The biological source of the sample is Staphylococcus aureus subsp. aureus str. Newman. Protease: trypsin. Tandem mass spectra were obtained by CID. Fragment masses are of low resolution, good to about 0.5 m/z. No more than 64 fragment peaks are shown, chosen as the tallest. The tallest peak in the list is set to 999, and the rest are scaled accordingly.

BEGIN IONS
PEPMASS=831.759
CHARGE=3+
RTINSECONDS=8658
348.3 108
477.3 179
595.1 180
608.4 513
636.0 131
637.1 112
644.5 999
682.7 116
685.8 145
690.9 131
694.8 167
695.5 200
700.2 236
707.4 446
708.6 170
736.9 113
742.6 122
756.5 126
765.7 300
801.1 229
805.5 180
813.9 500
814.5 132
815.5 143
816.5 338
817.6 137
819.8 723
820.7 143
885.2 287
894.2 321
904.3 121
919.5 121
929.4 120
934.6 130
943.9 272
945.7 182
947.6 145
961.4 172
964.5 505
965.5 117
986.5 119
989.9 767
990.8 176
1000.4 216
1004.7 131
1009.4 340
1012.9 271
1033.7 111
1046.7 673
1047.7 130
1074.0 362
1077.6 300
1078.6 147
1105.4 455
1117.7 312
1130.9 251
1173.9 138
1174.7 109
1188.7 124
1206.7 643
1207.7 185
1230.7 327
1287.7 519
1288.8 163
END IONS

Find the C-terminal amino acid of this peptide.
Lysine, i.e. K.

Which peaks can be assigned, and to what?
348.3 y3; 477.3 y4; 608.4 y5; 644.5 y11²⁺; 694.8 y12²⁺; 707.4 y6; 742.6 b7; 756.5 b14-H2O²⁺; 765.7 b14²⁺; 885.2 b16-H2O²⁺; 894.2 b16²⁺; 934.6 b17-H2O²⁺; 943.9 b17²⁺; 964.5 y8; 965.5 y8 isotope; 986.5 b9-H2O; 989.9 y17²⁺; 1004.7 b9; 1009.4 b18²⁺; 1046.7 y18²⁺; 1074.0 b19²⁺; 1077.6 y9; 1078.6 y9 isotope; 1130.9 b20²⁺; 1188.7 b11-H2O; 1206.7 b11; 1207.7 b11 isotope; 1287.7 y11; 1288.8 y11 isotope

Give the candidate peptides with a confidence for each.
KDGTLLNDFTTPILQEVMENSK
Match confidence: 99%